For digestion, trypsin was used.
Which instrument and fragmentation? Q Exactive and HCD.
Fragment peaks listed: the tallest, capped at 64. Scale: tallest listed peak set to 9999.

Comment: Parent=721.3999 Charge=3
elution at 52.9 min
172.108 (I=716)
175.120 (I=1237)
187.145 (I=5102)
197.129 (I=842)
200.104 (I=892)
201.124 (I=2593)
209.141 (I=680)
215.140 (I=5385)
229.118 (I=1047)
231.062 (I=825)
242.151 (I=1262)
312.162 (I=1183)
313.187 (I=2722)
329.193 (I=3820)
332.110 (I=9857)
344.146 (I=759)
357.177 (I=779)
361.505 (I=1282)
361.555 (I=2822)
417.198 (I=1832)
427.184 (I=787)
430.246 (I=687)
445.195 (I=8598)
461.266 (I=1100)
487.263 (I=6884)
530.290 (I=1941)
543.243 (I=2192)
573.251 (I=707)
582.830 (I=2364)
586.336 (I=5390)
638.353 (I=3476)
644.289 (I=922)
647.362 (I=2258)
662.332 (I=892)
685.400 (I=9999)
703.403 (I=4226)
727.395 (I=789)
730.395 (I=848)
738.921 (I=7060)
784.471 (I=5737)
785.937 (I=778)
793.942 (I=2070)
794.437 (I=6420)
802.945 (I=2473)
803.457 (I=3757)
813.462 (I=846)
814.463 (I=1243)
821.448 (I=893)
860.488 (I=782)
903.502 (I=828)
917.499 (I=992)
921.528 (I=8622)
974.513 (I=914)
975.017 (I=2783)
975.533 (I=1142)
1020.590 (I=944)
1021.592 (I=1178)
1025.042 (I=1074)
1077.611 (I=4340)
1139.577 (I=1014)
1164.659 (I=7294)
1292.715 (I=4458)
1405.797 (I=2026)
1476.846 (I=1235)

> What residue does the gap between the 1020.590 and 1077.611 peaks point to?
The residue mass of glycine (G) is 57.021, which matches the gap of 57.021.

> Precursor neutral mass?
The calculation (m/z − 1.00728) × 3 returns 2161.178 Da.

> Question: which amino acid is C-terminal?
Arginine [R].

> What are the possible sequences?
ITDDIQALQSGVHVVVGTPGR
Conf.: high

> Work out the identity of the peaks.
172.108 internal-QA-CO
175.120 y1
187.145 a2
197.129 b2-H2O
200.104 internal-QA
201.124 internal-DI-CO
215.140 b2
229.118 internal-DI
231.062 internal-DD
242.151 internal-IQ
312.162 y3-NH3
313.187 internal-IQA
329.193 y3
332.110 internal-TDD
344.146 internal-DDI
357.177 internal-DIQ
417.198 a4
427.184 b4-H2O
430.246 y4
445.195 b4
461.266 y9²⁺
487.263 y5
582.830 y12²⁺
586.336 y6
638.353 y13-NH3²⁺
685.400 y7
703.403 y14²⁺
730.395 b14-H2O²⁺
738.921 y15²⁺
784.471 y8
793.942 y16-H2O²⁺
794.437 y16-NH3²⁺
802.945 y16²⁺
903.502 y9-H2O
917.499 b18²⁺
921.528 y9
974.513 y19²⁺
1020.590 y10
1021.592 y10+i
1025.042 y20²⁺
1077.611 y11
1164.659 y12
1292.715 y13
1405.797 y14
1476.846 y15

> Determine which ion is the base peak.
m/z 685.400 is due to y7, that is, the last 7 residues (VVGTPGR), charge 1+.

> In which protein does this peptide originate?
RNA helicase (ifdA, P90529), residues 132 to 152.

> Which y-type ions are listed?
y1, y3, y4, y5, y6, y7, y8, y9, y10, y11, y12, y13, y14, y15, y16, y19 and y20.